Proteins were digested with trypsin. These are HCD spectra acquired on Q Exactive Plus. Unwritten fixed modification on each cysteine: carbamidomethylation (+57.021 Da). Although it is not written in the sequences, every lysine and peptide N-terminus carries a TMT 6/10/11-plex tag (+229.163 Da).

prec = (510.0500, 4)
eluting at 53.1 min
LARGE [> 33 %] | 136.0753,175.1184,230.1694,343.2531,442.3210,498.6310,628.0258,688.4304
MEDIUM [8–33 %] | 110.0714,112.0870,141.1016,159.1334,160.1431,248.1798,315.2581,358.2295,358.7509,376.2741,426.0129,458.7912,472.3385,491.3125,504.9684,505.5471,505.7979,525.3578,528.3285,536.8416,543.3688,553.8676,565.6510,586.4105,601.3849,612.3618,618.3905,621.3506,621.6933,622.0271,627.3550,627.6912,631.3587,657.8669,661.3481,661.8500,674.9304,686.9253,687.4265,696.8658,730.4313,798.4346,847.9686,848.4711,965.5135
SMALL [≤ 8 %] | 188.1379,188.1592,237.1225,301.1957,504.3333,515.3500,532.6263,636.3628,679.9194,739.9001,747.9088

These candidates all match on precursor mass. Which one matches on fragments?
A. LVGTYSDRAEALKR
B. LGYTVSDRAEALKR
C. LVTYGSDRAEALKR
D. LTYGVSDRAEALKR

LVTYGSDRAEALKR (C).

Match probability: 0.99
Ions assigned: 175.1184 is y1, 358.7509 is y4^2+, 458.7912 is y6^2+, 536.8416 is y7^2+, 358.2295 is y7^3+, 747.9088 is y11^2+, 798.4346 is y12^2+, 532.6263 is y12^3+, 847.9686 is y13^2+, 565.6510 is y13^3+, 343.2531 is b1, 442.3210 is b2, 543.3688 is b3, 965.5135 is b7, 661.3481 is b10^2+, 696.8658 is b11^2+, 621.6933 is b13^3+, 515.3500 is y2-17, 528.3285 is y7-17^2+, 657.8669 is y10-17^2+, 525.3578 is b3-18, 315.2581 is a1, 505.5471 is prec-18^4+, 505.7979 is prec-17^4+, 112.0870 is imm R-17, 136.0753 is imm Y, 230.1694 is intact tag, 622.0271 is b13^3+ 13C, 661.8500 is b10^2+ 13C, 848.4711 is y13^2+ 13C